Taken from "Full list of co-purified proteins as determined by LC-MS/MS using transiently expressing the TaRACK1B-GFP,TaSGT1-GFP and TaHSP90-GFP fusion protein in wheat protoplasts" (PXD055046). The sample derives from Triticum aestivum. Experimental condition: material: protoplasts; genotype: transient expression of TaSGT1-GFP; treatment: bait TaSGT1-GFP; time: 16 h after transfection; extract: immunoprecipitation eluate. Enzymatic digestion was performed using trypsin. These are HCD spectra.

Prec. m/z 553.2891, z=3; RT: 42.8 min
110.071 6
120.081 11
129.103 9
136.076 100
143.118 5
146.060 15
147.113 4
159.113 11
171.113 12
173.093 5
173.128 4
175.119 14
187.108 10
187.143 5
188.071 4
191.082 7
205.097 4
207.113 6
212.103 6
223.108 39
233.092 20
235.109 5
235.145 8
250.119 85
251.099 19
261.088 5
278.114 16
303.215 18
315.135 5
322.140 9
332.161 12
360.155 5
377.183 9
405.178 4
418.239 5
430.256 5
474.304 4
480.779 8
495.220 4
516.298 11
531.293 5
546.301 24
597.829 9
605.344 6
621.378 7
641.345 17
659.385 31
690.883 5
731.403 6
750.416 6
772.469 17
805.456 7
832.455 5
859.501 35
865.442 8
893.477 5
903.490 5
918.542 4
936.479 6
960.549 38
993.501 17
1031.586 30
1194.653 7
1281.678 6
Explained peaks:
- y1-H2O, 129.10
- Imm-Y, 136.08
- y1, 147.11
- int(VS-CO), 159.11
- int(AT), 173.09
- int(VS), 187.11
- int(YA-CO), 207.11
- int(YA), 235.11
- a2, 250.12
- b2-NH3, 261.09
- b2, 278.11
- y2, 303.22
- int(SYA), 322.14
- b3-NH3, 360.16
- b3, 377.18
- y3, 418.24
- y7++, 430.26
- y8++, 480.78
- y9++, 516.30
- y4, 546.30
- y10++, 597.83
- y11++, 641.35
- y5, 659.39
- y12++, 690.88
- y6, 772.47
- y7, 859.50
- y8, 960.55
- y9, 1031.59
- y10, 1194.65
- y11, 1281.68
Proposed sequence: NYVSYATSLLQDRK
Assignment confidence: 99%
Next best: none
Mods: none | Formula: C73H116N20O24 | Calculated mass: 1656.8471 Da | Precursor mass error: -1.0 ppm | Matched intensity: 65% | Bonds covered: 12 of 13 | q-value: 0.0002